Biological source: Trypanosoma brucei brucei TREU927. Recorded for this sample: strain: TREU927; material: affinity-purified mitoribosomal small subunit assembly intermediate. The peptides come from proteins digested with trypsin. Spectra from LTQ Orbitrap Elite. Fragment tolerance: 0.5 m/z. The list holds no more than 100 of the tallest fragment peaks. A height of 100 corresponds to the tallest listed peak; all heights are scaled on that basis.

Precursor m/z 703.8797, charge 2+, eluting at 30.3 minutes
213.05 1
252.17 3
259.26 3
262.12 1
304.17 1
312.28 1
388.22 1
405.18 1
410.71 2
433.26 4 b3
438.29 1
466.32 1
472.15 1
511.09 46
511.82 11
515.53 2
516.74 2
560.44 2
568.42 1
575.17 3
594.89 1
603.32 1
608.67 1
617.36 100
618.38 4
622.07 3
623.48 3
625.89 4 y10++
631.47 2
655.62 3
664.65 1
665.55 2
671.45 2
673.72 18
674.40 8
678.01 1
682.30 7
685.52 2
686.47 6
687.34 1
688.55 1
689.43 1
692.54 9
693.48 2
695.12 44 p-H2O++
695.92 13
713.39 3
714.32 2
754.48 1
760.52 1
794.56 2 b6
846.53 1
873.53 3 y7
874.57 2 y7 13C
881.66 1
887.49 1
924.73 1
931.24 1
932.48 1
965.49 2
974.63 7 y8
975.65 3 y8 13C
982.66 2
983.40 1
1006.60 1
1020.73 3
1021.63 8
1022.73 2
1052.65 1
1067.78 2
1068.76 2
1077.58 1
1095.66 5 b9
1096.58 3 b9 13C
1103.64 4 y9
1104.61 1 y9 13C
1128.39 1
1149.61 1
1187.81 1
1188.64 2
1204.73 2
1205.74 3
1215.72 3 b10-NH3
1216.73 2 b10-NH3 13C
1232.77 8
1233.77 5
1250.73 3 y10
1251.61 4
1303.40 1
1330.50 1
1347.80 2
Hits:
  RFETLFSTLHR (firm, 99%)
Matched intensity: 21%
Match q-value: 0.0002
Protein match: Potassium voltage-gated channel, putative (Tb10.61.0090, Q387P8)
Organism: Trypanosoma brucei
Precursor neutral mass: 1405.745 Da
Order not shown by the fragments: L5-F6, S7-L9, H10-R11